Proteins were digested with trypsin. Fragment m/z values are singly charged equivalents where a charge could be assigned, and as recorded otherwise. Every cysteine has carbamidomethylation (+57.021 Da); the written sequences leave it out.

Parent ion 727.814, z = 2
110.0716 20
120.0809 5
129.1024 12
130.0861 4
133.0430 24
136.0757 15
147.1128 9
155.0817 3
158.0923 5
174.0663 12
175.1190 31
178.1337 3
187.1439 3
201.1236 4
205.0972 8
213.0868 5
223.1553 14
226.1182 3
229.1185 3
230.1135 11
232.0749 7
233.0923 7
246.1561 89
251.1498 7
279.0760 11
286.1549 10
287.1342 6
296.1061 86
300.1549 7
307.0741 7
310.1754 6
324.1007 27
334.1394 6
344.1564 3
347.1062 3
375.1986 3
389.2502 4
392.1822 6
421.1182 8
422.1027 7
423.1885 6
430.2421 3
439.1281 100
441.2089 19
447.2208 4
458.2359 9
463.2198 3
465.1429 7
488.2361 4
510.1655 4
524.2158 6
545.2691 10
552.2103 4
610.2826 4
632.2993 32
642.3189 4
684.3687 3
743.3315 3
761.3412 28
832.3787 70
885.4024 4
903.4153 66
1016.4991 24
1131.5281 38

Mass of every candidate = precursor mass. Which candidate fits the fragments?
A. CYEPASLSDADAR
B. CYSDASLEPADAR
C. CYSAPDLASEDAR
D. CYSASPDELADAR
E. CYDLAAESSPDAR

Choice E (CYDLAAESSPDAR). In terms of matched b and y ions, the counts are 4 for A, 4 for B, 4 for C, 4 for D and 13 for E.

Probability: 99%
Ions assigned:
133.0430: a1
136.0757: immonium Y
158.0923: y1-NH3
175.1190: y1
201.1236: int. DL-CO
213.0868: int. PD
229.1185: int. DL
246.1561: y2
296.1061: a2
300.1549: int. DLA
324.1007: b2
344.1564: y3-NH3
392.1822: int. YDL
421.1182: b3-H2O
439.1281: b3
441.2089: y4-NH3
458.2359: y4
463.2198: int. YDLA
524.2158: a4
545.2691: y5
552.2103: b4
632.2993: y6
743.3315: y7-H2O
761.3412: y7
832.3787: y8
885.4024: y9-H2O
903.4153: y9
1016.4991: y10
1131.5281: y11